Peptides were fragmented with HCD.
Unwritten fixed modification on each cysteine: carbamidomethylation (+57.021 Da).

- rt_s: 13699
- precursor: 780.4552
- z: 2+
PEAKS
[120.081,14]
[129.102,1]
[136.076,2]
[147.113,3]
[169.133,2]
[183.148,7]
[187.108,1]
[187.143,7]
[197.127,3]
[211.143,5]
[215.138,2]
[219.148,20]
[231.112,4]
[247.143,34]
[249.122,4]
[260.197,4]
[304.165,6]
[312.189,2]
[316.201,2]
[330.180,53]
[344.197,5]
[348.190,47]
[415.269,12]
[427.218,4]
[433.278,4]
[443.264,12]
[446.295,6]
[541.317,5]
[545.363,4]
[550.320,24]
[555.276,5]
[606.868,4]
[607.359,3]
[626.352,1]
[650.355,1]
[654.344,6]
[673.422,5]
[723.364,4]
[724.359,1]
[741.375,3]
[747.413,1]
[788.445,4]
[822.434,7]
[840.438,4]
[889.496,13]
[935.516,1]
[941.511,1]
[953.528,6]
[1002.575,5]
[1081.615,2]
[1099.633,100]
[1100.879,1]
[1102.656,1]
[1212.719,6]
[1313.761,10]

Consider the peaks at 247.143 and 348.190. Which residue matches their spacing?
The gap is 101.047, which matches threonine (T), residue mass 101.048.

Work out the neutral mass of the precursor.
1558.896 Da; that is (m/z − 1.00728) times 2.

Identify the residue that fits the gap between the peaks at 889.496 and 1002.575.
Subtraction gives 113.079, which matches the residue mass of leucine or isoleucine (L/I) (113.084).

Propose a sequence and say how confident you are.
{"VFTLPLTDQVSVIK": "firm, 99%"}

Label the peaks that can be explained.
  120.081 F immonium
  129.102 y1-H2O
  147.113 y1
  183.148 int LP-CO
  187.108 int VS
  187.143 int TL-CO
  197.127 int TL-H2O
  211.143 int LP
  215.138 int TL
  219.148 a2
  231.112 int FT-H2O
  247.143 b2
  249.122 int FT
  260.197 y2
  312.189 int TLP
  330.180 b3-H2O
  348.190 b3
  427.218 int PLTD
  443.264 b4-H2O
  446.295 y4
  541.317 y10-H2O++
  545.363 y5
  550.320 y10++
  555.276 int PLTDQ
  606.868 y11++
  654.344 int PLTDQV
  673.422 y6
  788.445 y7
  889.496 y8
  1002.575 y9
  1081.615 y10-H2O
  1099.633 y10
  1212.719 y11
  1313.761 y12